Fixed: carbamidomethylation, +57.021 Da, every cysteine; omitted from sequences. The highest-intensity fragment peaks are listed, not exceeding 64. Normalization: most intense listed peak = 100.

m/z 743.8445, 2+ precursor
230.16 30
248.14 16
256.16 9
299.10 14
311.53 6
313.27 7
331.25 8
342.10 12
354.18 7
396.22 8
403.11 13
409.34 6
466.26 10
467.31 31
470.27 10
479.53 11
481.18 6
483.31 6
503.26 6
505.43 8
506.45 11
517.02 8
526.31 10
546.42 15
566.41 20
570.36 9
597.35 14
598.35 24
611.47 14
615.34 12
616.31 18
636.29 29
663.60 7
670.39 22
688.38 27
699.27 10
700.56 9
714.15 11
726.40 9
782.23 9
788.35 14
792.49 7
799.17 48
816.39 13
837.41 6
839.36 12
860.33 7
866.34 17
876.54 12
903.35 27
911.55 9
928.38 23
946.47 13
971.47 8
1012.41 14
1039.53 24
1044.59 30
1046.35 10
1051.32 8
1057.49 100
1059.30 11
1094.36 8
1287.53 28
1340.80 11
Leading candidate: EATKEEYMEQTK, 99%
Molecular formula: C62H99N15O25S | Theoretical neutral mass: 1485.6657 Da | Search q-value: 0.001 | Neutral mass: 1485.674 Da
Peak annotations: 230.16: y2-H2O, 248.14: y2, 505.43: y4, 636.29: y5, 688.38: b6, 799.17: y6, 928.38: y7, 1057.49: y8, 1094.36: b9-NH3

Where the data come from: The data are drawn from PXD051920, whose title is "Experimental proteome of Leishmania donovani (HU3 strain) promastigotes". Species sampled: Leishmania donovani. Digestion: trypsin. These spectra were measured on LTQ Orbitrap Velos. The fragment scans are low resolution (about ±0.5 m/z).